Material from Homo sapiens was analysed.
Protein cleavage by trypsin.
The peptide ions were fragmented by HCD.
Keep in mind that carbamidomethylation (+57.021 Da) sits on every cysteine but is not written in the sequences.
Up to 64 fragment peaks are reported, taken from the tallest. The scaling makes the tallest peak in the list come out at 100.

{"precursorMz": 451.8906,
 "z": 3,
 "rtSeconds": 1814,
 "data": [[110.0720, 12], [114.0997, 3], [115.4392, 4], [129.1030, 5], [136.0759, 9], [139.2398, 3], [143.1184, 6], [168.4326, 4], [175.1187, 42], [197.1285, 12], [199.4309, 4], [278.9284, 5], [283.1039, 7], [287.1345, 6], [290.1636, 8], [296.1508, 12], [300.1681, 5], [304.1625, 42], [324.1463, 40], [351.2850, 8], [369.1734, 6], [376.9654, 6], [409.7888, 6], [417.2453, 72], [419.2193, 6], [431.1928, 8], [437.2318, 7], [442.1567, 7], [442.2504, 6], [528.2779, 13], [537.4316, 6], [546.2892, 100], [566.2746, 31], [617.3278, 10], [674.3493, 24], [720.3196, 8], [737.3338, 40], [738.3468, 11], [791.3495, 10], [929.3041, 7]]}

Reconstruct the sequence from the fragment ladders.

The neutral mass of the precursor (m/z 451.8906, 3+) is 1352.650 Da.

y ladder as read from the C-terminus, with water plus a proton (19.018) as the base:
y1 175.1187: +156.1009 = R
y2 304.1625: +129.0438 = a gap consistent with E
y3 417.2453: +113.0828 = L/I
y4 546.2892: +129.0439 = E
y5 617.3278: +71.0386 = A
y6 674.3493: +57.0215 = G
From the final y ion to the whole peptide (MH+): 679.31 = an open gap

Beginning at a proton (1.007), read the b ions from the N-terminus:
b2 324.1463: +323.1390 = a gap that could be H + W
b3 437.2318: +113.0855 = L/I
b4 566.2746: +129.0428 = E
b6 737.3338: +171.0592 = a gap that could be G + N

Given the precursor mass, the b ion at 566.2746 and the y ion at 674.3493 break bonds that are 114.04 apart: N

Partial sequence: <323.1390>LENGAEL<129.0438>R. Read L as L or I.

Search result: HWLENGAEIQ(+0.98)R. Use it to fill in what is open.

Gap 323.1390 -> HW (323.138)
Gap 129.0438 -> Q(+0.98) (129.043)
Peptide mass: 1352.647 Da (calculated).

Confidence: 99%
Explained peaks: {"immonium H": 110.0720, "y1": 175.1187, "y2-NH3": 287.1345, "a2": 296.1508, "y2": 304.1625, "b2": 324.1463, "b6++": 369.1734, "y3": 417.2453, "b3-H2O": 419.2193, "b3": 437.2318, "y4-H2O": 528.2779, "y4": 546.2892, "b4": 566.2746, "y5": 617.3278, "y6": 674.3493, "b6": 737.3338, "b7-NH3": 791.3495}